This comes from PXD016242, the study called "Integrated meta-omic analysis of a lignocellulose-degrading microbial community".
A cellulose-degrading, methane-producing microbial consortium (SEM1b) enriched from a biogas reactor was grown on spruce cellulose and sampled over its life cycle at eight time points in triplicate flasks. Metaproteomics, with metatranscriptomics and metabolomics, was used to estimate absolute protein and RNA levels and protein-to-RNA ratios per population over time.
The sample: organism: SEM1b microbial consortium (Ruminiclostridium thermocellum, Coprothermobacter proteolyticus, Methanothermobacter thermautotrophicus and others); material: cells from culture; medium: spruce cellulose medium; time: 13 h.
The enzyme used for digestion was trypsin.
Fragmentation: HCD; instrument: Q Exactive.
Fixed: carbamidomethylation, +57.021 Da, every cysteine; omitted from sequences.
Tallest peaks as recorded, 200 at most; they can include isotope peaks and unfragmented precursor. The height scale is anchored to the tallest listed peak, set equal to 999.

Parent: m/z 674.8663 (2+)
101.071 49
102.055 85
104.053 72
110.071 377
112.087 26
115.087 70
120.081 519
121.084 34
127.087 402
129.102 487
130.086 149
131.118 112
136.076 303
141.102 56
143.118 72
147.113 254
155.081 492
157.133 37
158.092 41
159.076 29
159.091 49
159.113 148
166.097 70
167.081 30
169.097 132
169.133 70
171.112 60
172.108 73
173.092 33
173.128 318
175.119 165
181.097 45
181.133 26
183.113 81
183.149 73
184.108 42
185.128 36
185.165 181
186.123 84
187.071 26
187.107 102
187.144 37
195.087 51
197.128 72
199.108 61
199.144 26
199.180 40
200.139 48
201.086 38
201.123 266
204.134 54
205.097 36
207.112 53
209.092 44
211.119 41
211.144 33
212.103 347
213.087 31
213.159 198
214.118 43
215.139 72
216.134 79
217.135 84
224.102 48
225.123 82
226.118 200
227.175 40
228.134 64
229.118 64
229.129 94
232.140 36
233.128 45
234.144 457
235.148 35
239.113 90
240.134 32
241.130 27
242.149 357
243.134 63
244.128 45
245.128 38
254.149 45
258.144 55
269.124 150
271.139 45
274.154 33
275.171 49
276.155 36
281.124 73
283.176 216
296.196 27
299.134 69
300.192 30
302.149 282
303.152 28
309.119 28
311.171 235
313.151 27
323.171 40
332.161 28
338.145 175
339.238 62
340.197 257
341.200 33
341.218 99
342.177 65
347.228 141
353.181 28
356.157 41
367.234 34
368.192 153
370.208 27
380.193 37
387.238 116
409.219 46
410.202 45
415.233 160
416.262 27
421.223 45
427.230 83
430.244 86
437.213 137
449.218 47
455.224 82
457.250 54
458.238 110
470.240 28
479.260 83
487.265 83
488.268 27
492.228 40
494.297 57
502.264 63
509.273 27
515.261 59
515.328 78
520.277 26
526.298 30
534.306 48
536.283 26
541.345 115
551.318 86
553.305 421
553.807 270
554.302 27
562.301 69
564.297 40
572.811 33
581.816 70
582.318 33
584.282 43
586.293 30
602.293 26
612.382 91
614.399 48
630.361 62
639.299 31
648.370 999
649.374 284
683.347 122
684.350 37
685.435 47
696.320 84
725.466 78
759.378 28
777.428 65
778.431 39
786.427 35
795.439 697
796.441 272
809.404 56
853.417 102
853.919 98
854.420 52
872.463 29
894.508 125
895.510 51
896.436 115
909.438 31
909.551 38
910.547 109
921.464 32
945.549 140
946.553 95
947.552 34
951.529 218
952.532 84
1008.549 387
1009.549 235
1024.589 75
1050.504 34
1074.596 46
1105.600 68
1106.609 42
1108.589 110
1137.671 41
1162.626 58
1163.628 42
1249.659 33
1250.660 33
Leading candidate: VSGPGGVFPGFISK
Certainty: 0.99
Modifications: none
Error: -0.5 ppm
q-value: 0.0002
Protein: Glycine reductase complex component B subunits alpha and beta (Selenoprotein PB alpha/beta) (COPRO5265_0221, B5Y743)
Residues: 72-85
Protein's organism: Coprothermobacter proteolyticus
Neutral mass: 1347.718 Da
Residues the ladder does not order: none
Fragment ions: 120.08 [immonium F], 121.08 [immonium F iso1], 129.10 [y1-H2O], 130.09 [y1-NH3], 147.11 [y1], 159.11 [a2], 169.10 [b2-H2O], 187.11 [b2], 212.10 [int. GPG], 214.12 [int. GGV], 216.13 [a3], 226.12 [b3-H2O], 234.14 [y2], 235.15 [y2 iso1], 244.13 [b3], 269.12 [int. GPGG], 299.13 [int. SGPG], 302.15 [int. FPG], 303.15 [int. FPG iso1], 311.17 [int. PGGV], 323.17 [b4-H2O], 347.23 [y3], 380.19 [b5-H2O], 415.23 [int. PGFI], 427.23 [a6], 437.21 [b6-H2O], 449.22 [int. FPGF], 455.22 [b6], 458.24 [int. PGGVF], 494.30 [y4], 502.26 [int. PGFIS], 536.28 [b7-H2O], 551.32 [y5], 553.31 [y11(2+)], 553.81 [y11(2+) iso1], 572.81 [y12-H2O(2+)], 581.82 [y12(2+)], 582.32 [y12(2+) iso1], 630.36 [y6-H2O], 648.37 [y6], 649.37 [y6 iso1], 683.35 [b8-H2O], 684.35 [b8-H2O iso1], 777.43 [y7-H2O], 778.43 [y7-H2O iso1], 795.44 [y7], 796.44 [y7 iso1], 894.51 [y8], 895.51 [y8 iso1], 951.53 [y9], 952.53 [y9 iso1], 1008.55 [y10], 1009.55 [y10 iso1], 1105.60 [y11], 1106.61 [y11 iso1], 1162.63 [y12], 1163.63 [y12 iso1], 1249.66 [y13], 1250.66 [y13 iso1]
Likely co-fragmented peptide: VLLNGQLAPIVGR (2+, m/z 675.42): 175.12 [y1], 213.16 [b2], 232.14 [y2], 541.35 [y5], 612.38 [y6], 725.47 [y7], 910.55 [y9], 1024.59 [y10], 1137.67 [y11]